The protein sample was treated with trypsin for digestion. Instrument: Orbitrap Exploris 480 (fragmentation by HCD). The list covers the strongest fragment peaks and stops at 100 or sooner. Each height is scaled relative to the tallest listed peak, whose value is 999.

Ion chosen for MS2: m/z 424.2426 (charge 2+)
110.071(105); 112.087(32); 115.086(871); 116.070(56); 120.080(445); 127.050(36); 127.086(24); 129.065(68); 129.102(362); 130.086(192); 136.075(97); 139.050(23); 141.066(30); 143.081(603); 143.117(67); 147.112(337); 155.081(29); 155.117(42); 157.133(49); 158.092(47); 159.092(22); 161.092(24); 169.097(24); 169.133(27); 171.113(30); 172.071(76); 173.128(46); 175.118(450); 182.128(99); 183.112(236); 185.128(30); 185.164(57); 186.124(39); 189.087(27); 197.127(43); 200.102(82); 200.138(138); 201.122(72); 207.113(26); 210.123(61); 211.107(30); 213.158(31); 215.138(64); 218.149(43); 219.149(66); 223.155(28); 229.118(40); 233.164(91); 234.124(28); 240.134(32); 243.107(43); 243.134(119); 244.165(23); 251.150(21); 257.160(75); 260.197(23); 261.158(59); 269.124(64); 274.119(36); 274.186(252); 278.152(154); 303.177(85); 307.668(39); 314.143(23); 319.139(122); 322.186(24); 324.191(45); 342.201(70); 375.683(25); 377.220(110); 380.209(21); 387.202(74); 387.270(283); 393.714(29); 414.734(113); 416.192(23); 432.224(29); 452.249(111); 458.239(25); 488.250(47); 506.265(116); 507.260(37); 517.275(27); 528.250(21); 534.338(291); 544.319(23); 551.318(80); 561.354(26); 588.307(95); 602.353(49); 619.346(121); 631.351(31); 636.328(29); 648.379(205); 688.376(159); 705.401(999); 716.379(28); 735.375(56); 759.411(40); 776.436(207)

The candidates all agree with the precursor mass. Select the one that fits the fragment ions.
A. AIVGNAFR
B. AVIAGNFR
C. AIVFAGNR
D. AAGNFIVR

The answer is D. b and y ions matched: 5 for A, 4 for B, 3 for C and 10 for D.

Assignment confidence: 0.99
Peak annotations: 175.12: y1, 274.19: y2, 387.27: y3, 534.34: y4, 648.38: y5, 705.40: y6, 776.44: y7, 143.08: b2, 200.10: b3, 314.14: b4, 158.09: y1-NH3, 257.16: y2-NH3, 631.35: y5-NH3, 688.38: y6-NH3, 759.41: y7-NH3, 380.21: y7-NH3 2+, 115.09: a2, 129.07: internal-AG, 172.07: internal-GN, 185.16: internal-IV-CO, 213.16: internal-IV, 233.16: internal-FI-CO, 243.11: internal-AGN, 261.16: internal-FI, 319.14: internal-GNF, 432.22: internal-GNFI, 112.09: imm. R-NH3, 120.08: imm. F